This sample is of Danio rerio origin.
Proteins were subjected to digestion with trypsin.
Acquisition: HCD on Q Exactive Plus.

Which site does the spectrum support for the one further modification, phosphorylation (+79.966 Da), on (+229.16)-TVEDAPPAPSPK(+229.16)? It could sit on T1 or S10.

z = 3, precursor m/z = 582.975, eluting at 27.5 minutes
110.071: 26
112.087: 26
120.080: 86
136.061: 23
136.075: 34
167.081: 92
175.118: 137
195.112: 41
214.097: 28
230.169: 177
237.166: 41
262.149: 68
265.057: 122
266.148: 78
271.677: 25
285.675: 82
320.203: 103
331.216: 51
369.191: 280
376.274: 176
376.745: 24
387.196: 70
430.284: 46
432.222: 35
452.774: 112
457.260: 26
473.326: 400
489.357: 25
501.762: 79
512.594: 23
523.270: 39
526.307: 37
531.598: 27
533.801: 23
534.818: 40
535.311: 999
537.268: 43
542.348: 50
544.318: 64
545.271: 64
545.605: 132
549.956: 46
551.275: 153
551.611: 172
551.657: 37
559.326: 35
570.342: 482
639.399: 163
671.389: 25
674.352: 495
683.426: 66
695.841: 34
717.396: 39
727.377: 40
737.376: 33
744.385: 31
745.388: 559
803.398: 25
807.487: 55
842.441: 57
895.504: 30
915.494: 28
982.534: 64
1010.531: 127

y4++ at 369.191, b4 at 674.352 and b5 at 745.388 can be matched with the modification on S10, but not with it on T1. The modification sits at S10, so the peptide is (+229.16)-TVEDAPPAPS(+79.97)PK(+229.16).

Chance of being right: 0.99
Interpreted peaks:
mz,ion
376.274,y1
473.326,y2
237.166,y2++
737.376,y4
369.191,y4++
501.762,y7++
331.216,b1
430.284,b2
559.326,b3
674.352,b4
745.388,b5
842.441,b6
1010.531,b8
542.348,y3-H3PO4
271.677,y3-H3PO4++
639.399,y4-H3PO4
320.203,y4-H3PO4++
807.487,y6-H3PO4
452.774,y7-H3PO4++
727.377,b5-H2O
717.396,a5
982.534,a8
195.112,internal PP
265.057,internal PS(+79.97)
266.148,internal APP
230.169,cleaved tag